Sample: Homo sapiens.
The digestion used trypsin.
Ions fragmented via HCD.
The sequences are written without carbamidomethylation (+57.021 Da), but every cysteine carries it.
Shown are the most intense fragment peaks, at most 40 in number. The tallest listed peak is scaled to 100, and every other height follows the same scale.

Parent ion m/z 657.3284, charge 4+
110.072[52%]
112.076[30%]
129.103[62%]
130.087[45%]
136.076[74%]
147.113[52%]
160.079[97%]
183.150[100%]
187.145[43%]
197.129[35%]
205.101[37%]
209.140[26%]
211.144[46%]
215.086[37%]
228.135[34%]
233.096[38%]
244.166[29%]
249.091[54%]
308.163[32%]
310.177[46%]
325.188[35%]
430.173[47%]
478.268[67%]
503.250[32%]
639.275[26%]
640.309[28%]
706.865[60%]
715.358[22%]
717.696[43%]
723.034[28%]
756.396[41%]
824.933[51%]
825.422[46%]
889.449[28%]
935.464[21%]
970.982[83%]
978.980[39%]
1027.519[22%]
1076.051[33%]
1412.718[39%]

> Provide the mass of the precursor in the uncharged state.
From (m/z − 1.00728) × 4 we get 2625.284 Da.

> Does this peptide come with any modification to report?
The answer is yes: oxidation on M1.

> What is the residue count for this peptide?
Peptide length = 22 residues.

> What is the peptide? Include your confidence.
* M[Oxidation]TINPIYEHVGYTTLNREPAYK | 99%

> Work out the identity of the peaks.
110.072 imm H, 129.103 y1-H2O, 130.087 y1-NH3, 136.076 imm Y, 147.113 y1, 183.150 internal PI-CO, 211.144 internal PI, 228.135 internal IN, 249.091 b2, 310.177 y2, 325.188 internal INP, 430.173 internal YEH, 478.268 y4, 503.250 internal PIYE, 640.309 internal PIYEH, 706.865 y12++, 717.696 y18+++, 756.396 y13++, 824.933 y14++, 889.449 y15++, 970.982 y16++, 1027.519 y17++, 1076.051 y18++, 1412.718 y12

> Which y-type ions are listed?
y1, y2, y4, y12, y13, y14, y15, y16, y17 and y18.